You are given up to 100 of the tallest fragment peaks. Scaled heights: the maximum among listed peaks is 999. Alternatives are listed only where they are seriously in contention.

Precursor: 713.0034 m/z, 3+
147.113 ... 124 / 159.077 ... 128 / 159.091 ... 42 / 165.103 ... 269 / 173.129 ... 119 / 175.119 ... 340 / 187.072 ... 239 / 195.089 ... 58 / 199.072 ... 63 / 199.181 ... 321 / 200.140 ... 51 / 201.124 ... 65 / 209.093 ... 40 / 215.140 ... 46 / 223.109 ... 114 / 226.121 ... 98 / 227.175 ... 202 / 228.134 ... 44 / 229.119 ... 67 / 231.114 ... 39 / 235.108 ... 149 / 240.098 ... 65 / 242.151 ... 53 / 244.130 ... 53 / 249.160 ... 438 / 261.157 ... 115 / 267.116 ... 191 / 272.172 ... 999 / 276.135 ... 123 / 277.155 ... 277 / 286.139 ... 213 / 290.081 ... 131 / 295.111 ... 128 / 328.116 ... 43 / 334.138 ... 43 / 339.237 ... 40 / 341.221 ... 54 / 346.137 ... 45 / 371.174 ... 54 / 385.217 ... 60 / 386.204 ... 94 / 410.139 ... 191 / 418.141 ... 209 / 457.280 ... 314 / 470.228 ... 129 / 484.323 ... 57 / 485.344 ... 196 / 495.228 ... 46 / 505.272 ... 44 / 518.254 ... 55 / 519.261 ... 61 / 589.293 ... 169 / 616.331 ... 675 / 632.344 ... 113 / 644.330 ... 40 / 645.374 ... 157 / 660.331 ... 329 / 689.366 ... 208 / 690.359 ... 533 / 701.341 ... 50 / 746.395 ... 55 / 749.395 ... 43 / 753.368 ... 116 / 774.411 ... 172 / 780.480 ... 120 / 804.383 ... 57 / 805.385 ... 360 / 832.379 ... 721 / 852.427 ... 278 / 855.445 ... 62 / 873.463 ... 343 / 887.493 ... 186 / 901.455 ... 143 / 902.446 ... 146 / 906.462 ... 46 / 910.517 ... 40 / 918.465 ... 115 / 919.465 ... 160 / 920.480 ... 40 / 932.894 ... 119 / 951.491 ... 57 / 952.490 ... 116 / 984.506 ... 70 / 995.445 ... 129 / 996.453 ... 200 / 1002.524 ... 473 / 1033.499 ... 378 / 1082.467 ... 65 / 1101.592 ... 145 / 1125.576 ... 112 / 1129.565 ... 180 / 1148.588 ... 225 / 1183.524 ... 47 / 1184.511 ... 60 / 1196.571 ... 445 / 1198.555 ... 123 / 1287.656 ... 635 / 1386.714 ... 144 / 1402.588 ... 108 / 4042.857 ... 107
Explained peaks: 147.113 -> y1, 485.344 -> y4, 645.374 -> y5, 774.411 -> y6, 887.493 -> y7, 1002.524 -> y8, 1101.592 -> y9, 1287.656 -> y11, 644.330 -> y11 2+, 1386.714 -> y12, 902.446 -> y15 2+, 1033.499 -> y17 2+, 187.072 -> b2, 334.138 -> b3, 984.506 -> y8-H2O, 749.395 -> y13-NH3 2+, 159.077 -> a2, 286.139 -> internal VGE, 339.237 -> internal PIK, 371.174 -> internal C[Carbamidomethyl]PI, 418.141 -> internal C[Carbamidomethyl]EQ
Best candidate: ADFC[Carbamidomethyl]EQVGEVDLEC[Carbamidomethyl]PIKK [firm]
Modified residues: carbamidomethylation on C4 and carbamidomethylation on C14; Molecular formula: C91H145N23O32S2; Calculated monoisotopic mass: 2135.9867 Da; Share of listed intensity explained: 23%; Species: Verticillium dahliae; Observed mass: 2135.988 Da; Stretches of unproven order: C4-Q6, G8-E9, P15-K17

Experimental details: The sample derives from Verticillium dahliae JR2. The sample: strain: JR2; material: mycelium; medium: potato dextrose medium; time: 72 h growth; extract: GFP-Trap affinity pull-down. Proteolysis was carried out with trypsin. The mass spectrometer was Q Exactive HF. Peaks come from MaxQuant's processed lists, in which most multiply charged fragments are given as 1+.